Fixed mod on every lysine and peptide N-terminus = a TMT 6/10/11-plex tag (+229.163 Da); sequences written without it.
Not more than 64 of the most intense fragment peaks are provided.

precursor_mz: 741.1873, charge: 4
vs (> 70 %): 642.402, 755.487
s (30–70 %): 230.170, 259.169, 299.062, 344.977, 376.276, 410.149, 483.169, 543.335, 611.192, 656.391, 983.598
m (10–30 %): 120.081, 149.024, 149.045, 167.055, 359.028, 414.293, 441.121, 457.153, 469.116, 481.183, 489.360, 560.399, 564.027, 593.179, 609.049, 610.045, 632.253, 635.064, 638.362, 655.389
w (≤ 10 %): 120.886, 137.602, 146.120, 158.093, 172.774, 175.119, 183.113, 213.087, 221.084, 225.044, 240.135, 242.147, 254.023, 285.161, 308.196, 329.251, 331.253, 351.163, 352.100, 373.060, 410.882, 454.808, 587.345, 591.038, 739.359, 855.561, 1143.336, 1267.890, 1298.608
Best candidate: AIEVLVELASLQTSFLTLDEAIK
Probability correct: 90%
Modified residues: only the fixed ones | Chemical formula: C130[13C]8H231N27[15N]2O41 | Theoretical neutral mass: 2960.7091 Da | Precursor error: +3.7 ppm | Share of listed intensity explained: 36% | Backbone bonds with an ion: 8 of 22 | Protein: V-type proton ATPase subunit D (VHA-D, Q9XGM1) | Position in protein: 143-165 | Taxon: Arabidopsis thaliana | Observed mass: 2960.720 Da | Order not shown by the fragments: A1-I2, V6-E7, L8-E20
Assigned peaks:
b4	642.402
b5	755.487
y1	376.276
b3	543.335
b7	983.598
cleaved tag	230.170
imm F	120.081
y3	560.399
b2	414.293
y2	489.360

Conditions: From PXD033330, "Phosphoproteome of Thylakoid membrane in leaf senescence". The sample was taken from Arabidopsis thaliana. Conditions of this sample: material: leaf thylakoid membrane; extract: phosphopeptides (Fe3+-NTA IMAC enrichment); fraction: 03. Digestion protease: trypsin. Tandem mass spectra were obtained on Q Exactive.